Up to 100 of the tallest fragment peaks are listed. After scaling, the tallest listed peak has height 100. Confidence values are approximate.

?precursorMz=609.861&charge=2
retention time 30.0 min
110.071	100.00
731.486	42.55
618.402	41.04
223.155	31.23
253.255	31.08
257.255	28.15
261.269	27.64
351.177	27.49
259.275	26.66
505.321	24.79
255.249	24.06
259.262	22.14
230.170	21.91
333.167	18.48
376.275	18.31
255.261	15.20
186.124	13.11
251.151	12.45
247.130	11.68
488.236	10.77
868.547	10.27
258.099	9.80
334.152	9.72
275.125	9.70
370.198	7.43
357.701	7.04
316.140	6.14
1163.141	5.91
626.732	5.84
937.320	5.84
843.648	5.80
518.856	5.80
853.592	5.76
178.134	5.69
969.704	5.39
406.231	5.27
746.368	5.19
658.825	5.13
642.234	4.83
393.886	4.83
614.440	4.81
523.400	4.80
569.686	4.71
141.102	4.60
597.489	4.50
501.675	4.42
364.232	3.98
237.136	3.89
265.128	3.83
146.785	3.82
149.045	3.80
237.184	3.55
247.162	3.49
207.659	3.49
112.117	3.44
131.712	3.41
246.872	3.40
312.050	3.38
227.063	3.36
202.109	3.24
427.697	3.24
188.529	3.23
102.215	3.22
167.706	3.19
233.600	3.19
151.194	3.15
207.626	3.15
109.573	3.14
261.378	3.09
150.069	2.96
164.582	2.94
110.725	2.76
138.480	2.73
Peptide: NVHHIIEK[TMT6plex]
Reliability: 98%
PTMs: a TMT 6/10/11-plex tag on K8; Chemical formula: C52[13C]4H92N15[15N]O14; Monoisotopic mass: 1217.7083 Da; Source protein: C1q domain-containing protein (MGAL_10B068460, A0A8B6BRR3); Residues: 62-69; Neutral mass: 1217.707 Da
Peak assignments: imm H = 110.071, a2 = 186.124, int(HI-CO) = 223.155, whole tag = 230.170, int(VH) = 237.136, int(HH-CO) = 247.130, int(HI) = 251.151, int(HH) = 275.125, b3-H2O = 333.167, b3-NH3 = 334.152, b3 = 351.177, int(HII) = 364.232, y1 = 376.275, b4 = 488.236, y2 = 505.321, y3 = 618.402, y4 = 731.486, y5 = 868.547

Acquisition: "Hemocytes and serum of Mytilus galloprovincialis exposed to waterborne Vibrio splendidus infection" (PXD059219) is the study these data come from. Biological source: Mytilus galloprovincialis. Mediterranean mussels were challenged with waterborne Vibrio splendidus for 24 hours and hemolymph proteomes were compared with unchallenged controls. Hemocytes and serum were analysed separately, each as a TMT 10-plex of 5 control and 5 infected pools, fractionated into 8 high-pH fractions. Conditions of this sample: run type: fraction series; material: hemocytes; tmt mix: 5 control and 5 Vibrio splendidus infected pools; fraction: high pH fraction 3. Digestion was done with trypsin. Acquisition instrument: LTQ Orbitrap Elite.